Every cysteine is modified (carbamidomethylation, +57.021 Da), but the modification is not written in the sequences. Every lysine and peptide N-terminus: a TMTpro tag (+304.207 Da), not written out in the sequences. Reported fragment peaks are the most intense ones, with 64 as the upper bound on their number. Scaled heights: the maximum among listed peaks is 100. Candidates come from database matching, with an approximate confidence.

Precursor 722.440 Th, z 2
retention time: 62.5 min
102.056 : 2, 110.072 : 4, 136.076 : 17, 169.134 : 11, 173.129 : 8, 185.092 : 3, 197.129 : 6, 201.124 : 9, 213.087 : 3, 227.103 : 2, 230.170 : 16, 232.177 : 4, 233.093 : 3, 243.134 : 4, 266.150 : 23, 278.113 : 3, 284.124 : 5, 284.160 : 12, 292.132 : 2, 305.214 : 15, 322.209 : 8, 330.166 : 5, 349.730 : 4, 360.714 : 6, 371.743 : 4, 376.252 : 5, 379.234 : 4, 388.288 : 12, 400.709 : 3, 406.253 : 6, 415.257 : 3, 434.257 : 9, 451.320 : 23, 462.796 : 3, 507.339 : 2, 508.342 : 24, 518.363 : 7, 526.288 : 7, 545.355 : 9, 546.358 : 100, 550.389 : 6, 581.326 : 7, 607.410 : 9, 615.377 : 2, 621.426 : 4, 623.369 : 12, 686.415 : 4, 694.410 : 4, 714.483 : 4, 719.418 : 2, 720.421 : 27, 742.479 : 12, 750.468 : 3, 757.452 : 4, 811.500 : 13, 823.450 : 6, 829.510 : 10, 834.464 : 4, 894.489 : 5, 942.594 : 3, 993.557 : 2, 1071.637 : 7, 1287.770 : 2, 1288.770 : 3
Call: EFIEAVK
Confidence: probable
Lower-ranked matches: none close
Modified residues: only the fixed ones
Calculated mass: 1442.8630 Da
Intensity explained: 16%
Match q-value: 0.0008
Peak identities:
102.056: E immonium
305.214: whole tag
434.257: b1
451.320: y1
550.389: y2
581.326: b2
621.426: y3
694.410: b3
750.468: y4
823.450: b4
894.489: b5
993.557: b6

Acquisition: Species sampled: Arabidopsis thaliana. Sample conditions: material: seedlings; medium: MS solid medium. Proteins were subjected to digestion with trypsin. Mass spectrometer Q Exactive HF, fragmentation HCD.